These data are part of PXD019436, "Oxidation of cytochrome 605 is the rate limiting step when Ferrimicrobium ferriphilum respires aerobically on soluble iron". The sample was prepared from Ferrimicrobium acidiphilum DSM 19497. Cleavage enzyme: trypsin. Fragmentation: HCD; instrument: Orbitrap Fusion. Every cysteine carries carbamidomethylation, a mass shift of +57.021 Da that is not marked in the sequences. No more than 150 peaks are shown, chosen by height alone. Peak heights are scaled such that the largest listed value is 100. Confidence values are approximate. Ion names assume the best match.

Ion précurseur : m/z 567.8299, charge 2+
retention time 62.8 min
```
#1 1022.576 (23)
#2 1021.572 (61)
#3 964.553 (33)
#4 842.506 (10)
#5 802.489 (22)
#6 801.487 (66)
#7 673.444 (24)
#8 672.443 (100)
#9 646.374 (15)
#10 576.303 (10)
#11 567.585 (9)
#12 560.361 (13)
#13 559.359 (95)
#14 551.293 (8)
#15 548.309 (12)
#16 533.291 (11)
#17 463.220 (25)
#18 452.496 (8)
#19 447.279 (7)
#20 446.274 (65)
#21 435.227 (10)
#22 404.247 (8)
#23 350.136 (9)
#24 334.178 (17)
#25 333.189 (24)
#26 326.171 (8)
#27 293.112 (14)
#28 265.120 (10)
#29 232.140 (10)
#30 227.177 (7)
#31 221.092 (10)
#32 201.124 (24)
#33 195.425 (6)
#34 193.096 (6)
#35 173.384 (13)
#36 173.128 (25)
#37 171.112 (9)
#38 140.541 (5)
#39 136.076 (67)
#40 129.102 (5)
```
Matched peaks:
* 232.140 = y2 +GR
* 333.189 = y3 +T
* 446.274 = y4 +I
* 559.359 = y5 +L
* 672.443 = y6 +L
* 801.487 = y7 +E
* 964.553 = y8 +Y
* 1021.572 = y9 +G
* 171.112 = b2 +LG
* 334.178 = b3 +Y
* 463.220 = b4 +E
* 576.303 = b5 +L
* 435.227 = a4
* 548.309 = a5
* 193.096 = internal-GY-28
* 221.092 = internal-GY
* 227.177 = internal-LL
* 265.120 = internal-YE-28
* 293.112 = internal-YE
* 350.136 = internal-GYE
* 136.076 = Imm-Y
* 447.279 = y4+i
* 560.361 = y5+i
* 673.444 = y6+i
* 802.489 = y7+i
* 1022.576 = y9+i
Best candidate: LGYELLITGR
Probability: 0.99
Mods: none | Formula: C52H87N13O15 | Mass error: +0.7 ppm | Explained intensity: 83% | Protein: NADP-dependent 3-hydroxy acid dehydrogenase YdfG (ydfG, A0A0D8FRX9) | Taxon: Ferrimicrobium acidiphilum